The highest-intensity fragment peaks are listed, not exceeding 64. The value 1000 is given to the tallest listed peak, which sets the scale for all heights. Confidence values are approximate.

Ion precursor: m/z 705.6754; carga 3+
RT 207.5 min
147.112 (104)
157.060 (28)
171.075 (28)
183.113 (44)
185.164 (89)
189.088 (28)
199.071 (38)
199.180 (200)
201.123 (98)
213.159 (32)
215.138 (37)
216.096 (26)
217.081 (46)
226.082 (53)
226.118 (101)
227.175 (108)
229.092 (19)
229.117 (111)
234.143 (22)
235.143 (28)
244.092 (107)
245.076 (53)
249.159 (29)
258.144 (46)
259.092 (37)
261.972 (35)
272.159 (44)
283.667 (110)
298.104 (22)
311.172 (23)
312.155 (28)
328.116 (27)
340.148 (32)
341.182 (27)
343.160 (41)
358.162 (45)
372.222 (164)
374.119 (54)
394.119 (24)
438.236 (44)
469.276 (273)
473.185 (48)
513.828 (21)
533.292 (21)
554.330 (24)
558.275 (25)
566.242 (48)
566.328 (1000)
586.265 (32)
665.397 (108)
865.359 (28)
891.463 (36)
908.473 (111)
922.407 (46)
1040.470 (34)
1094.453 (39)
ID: IDEEVSEEYLNEVPPPQK (prob. 99%)
Modified residues: none; Monoisotopic mass: 2114.0055 Da; Precursor error: -0.6 ppm; Intensity explained: 73%; Backbone bonds with an ion: 10 of 17; Protein: Choline/carnitine acyltransferase domain-containing protein (TRIADDRAFT_31807, B3S9R5); Observed mass: 2114.004 Da; Order taken from the database: I1-D2, E4-V5, S6-Y9, N11-E12, P16-Q17
Labelled peaks: y1 (147.112), int(SE-CO) (189.088), int(SE-H2O) (199.071), a2 (201.123), int(NE-CO) (216.096), int(SE) (217.081), int(NE-H2O) (226.082), int(PQ) (226.118), b2 (229.117), y4++ (235.143), int(NE) (244.092), int(DE) (245.076), y2-NH3 (258.144), int(EE) (259.092), y5++ (283.667), b3-H2O (340.148), int(NEV) (343.160), b3 (358.162), y3 (372.222), int(DEE) (374.119), y4 (469.276), int(DEEV) (473.185), a5 (558.275), y5 (566.328), b5 (586.265), y6 (665.397), y8-NH3 (891.463), y8 (908.473), b9 (1094.453)

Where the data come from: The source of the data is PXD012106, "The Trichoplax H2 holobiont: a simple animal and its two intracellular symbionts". The sample was prepared from Trichoplax sp. H2. Experimental condition: material: whole animals. The protease here was trypsin. Setup: Q Exactive, HCD.